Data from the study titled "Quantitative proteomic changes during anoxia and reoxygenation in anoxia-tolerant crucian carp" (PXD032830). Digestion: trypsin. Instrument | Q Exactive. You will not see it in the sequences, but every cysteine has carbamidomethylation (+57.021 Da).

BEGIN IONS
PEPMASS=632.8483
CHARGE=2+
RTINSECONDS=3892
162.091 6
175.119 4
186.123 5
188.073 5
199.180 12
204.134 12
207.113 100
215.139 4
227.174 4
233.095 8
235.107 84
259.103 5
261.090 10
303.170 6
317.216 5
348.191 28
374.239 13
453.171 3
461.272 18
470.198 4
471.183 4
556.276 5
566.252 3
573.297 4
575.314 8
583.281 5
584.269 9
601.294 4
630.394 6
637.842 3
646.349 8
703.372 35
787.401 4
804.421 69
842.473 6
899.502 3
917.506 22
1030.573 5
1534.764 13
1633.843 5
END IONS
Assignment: SFLITGANSGIGK
Certainty: 0.99
Elemental formula: C56H93N15O18 | Bond coverage: 10 of 12 | Residues the ladder does not order: S1-F2, G12-K13
Ions assigned: 207.113 -> a2, 235.107 -> b2, 804.421 -> b8, 703.372 -> y8, 348.191 -> b3, 917.506 -> y10, 461.272 -> b4, 374.239 -> y4, 199.180 -> LI-CO internal, 204.134 -> y2, 575.314 -> y6, 646.349 -> y7, 317.216 -> y3, 1030.573 -> y11, 259.103 -> NSG internal, 186.123 -> y2-H2O, 787.401 -> b8-NH3, 227.174 -> LI internal, 215.139 -> IT internal, 899.502 -> y10-H2O